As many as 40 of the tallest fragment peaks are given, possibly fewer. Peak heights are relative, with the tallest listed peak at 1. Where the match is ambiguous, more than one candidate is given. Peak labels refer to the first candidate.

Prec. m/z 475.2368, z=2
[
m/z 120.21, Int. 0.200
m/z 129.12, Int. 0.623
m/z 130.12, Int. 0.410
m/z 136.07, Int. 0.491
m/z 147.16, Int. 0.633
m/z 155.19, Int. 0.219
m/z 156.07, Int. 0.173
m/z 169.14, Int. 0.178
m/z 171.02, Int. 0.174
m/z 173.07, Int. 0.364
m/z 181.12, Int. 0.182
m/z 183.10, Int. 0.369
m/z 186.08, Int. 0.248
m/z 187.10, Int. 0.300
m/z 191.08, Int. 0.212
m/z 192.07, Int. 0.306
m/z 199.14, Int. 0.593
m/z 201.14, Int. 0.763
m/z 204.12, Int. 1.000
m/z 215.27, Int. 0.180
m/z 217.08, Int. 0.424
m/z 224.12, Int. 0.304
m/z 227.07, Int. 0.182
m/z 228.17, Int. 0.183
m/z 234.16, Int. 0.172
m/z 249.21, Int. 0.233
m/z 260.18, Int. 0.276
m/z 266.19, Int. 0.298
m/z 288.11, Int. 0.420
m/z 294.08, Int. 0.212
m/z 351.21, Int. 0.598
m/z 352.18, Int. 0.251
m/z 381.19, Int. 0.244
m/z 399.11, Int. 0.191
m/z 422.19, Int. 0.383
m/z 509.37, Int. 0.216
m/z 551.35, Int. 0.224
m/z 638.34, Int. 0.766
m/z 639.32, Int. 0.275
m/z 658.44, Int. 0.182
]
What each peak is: 147.16 is y1 +K | 204.12 is y2 +G | 351.21 is y3 +F | 422.19 is y4 +A | 551.35 is y5 +E | 638.34 is y6 +S | 199.14 is b2 +(pyro)-QS | 399.11 is b4 +IS | 129.12 is y1-H2O | 186.08 is y2-H2O | 181.12 is b2-H2O | 294.08 is b3-H2O | 381.19 is b4-H2O | 171.02 is a2 | 120.21 is imm(F) | 639.32 is y6 13C
Peptide call: (pyro)-QSISEAFGK
Conf.: 0.99
Calculated monoisotopic mass: 948.4553 Da
Error: +4.0 ppm
Explained intensity: 48%
Bond coverage: 7 of 8
Residues whose order the peaks leave open: Q1-S2

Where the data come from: Species in the dataset: Saccharomyces cerevisiae and Caenorhabditis elegans. Sample details: strain: BY4741 pdr5 deletion; material: whole-cell lysate; medium: SC-Ura with 2% galactose; time: 6 h galactose induction. Source instrument: Orbitrap Fusion Lumos. MS2 resolution: low (0.5 m/z tolerance).